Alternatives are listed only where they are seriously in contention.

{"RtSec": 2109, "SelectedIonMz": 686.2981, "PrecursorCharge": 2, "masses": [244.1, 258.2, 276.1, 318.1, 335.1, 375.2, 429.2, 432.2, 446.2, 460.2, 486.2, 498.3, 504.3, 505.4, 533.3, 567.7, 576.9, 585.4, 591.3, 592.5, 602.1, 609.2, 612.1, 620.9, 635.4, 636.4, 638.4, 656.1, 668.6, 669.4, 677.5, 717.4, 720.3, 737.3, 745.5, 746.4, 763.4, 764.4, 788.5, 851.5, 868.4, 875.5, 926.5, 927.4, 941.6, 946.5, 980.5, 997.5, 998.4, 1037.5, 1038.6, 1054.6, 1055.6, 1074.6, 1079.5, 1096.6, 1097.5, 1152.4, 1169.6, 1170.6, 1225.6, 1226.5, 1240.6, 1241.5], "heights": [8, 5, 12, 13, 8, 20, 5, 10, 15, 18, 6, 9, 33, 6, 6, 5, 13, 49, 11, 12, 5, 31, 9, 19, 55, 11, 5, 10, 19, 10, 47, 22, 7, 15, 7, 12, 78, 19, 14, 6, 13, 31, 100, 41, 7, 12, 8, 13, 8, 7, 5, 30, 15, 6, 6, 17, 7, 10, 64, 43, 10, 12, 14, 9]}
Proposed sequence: MADQYQMEVEK
How sure: 99%
PTMs: none; Theoretical neutral mass: 1370.5846 Da; Error: -2.2 ppm; Intensity explained: 77%; Backbone bonds with an ion: 10 of 10; Protein match: Trigger factor (tig, A0A1M6FL79)
Fragment matches:
ion	m/z
y2	276.1
y3	375.2
y4	504.3
y5	635.4
y6	763.4
y7	926.5
y8	1054.6
y9	1169.6
y9 2+	585.4
y10	1240.6
y10 2+	620.9
b3	318.1
b4	446.2
b5	609.2
b6	737.3
b7	868.4
b8	997.5
b9	1096.6
b10	1225.6
y2-H2O	258.2
y4-H2O	486.2
y6-H2O	745.5
y6-NH3	746.4
y8-NH3	1037.5
b4-NH3	429.2
b5-H2O	591.3
b6-NH3	720.3
b7-NH3	851.5
b8-NH3	980.5
b9-NH3	1079.5
p-H2O 2+	677.5
y4 iso1	505.4
y5 iso1	636.4
y6 iso1	764.4
y7 iso1	927.4
b8 iso1	998.4
y8-NH3 iso1	1038.6
y8 iso1	1055.6
b9 iso1	1097.5
y9 iso1	1170.6
y10 iso1	1241.5

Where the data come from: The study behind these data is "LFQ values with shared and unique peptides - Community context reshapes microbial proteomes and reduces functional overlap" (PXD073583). Sample conditions: medium: YCFA medium. Protease for the digest: trypsin. Fragmentation technique: CID. Fragments were measured at unit resolution, so match them within 0.5 m/z.